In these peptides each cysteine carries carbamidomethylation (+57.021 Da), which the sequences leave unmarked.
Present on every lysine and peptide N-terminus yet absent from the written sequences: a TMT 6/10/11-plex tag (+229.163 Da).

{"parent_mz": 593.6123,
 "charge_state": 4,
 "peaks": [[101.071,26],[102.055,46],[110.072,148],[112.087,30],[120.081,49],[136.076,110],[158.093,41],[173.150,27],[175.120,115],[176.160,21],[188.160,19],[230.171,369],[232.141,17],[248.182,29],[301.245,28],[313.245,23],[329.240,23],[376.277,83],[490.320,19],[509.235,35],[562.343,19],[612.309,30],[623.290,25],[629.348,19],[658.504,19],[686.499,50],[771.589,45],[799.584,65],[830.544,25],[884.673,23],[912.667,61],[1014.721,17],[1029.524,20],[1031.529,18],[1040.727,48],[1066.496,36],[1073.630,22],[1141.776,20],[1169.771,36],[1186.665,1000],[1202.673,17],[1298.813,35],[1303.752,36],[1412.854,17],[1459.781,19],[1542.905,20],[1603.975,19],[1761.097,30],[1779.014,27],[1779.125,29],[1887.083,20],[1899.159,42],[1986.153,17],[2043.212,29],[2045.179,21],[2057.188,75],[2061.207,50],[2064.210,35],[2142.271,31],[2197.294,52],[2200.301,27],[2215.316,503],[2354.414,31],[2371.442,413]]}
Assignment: VKLLQEENEKLQGR
Est. probability: 99%
Alternative assignments: none
Calculated mass: 2370.4203 Da | Error: -0.1 ppm | Share of listed intensity explained: 38% | Bond coverage: 12 of 13 | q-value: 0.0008 | Protein match: Cingulin-like protein 1 (CGNL1, Q0VF96) | Protein's organism: Homo sapiens | Measured neutral mass: 2370.420 Da | Residues the ladder does not order: L11-Q12
Peak annotations:
- 175.120: y1
- 232.141: y2
- 830.544: y5
- 1073.630: y7
- 1202.673: y8
- 1459.781: y10
- 2043.212: y13
- 329.240: b1
- 686.499: b2
- 799.584: b3
- 912.667: b4
- 1040.727: b5
- 1169.771: b6
- 1298.813: b7
- 1412.854: b8
- 1899.159: b10
- 158.093: y1-NH3
- 301.245: a1
- 658.504: a2
- 771.589: a3
- 884.673: a4
- 1141.776: a6
- 2371.442: parent
- 101.071: imm(Q)
- 102.055: imm(E)
- 112.087: imm(R-NH3)
- 230.171: cleaved tag

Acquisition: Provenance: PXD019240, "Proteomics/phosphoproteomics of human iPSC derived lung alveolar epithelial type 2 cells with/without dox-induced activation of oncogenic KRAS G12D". The specimen is from Homo sapiens. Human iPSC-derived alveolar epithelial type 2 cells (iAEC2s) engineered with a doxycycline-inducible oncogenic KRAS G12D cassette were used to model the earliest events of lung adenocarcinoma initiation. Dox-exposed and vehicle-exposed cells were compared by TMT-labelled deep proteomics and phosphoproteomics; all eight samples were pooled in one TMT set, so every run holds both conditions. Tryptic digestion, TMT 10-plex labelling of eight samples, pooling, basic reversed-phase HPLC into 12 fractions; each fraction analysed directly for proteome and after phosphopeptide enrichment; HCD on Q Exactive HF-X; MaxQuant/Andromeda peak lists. The sample: strain: iPSC line with NKX2-1 GFP and SFTPC tdTomato reporters; material: iPSC-derived alveolar epithelial type 2 cells; genotype: doxycycline-inducible KRAS G12D in AAVS1; extract: whole proteome; tmt mix: doxycycline vs vehicle. The proteins were cleaved with trypsin. Run on Q Exactive HF-X. Fragment peaks have been charge-reduced to 1+ wherever their charge could be determined.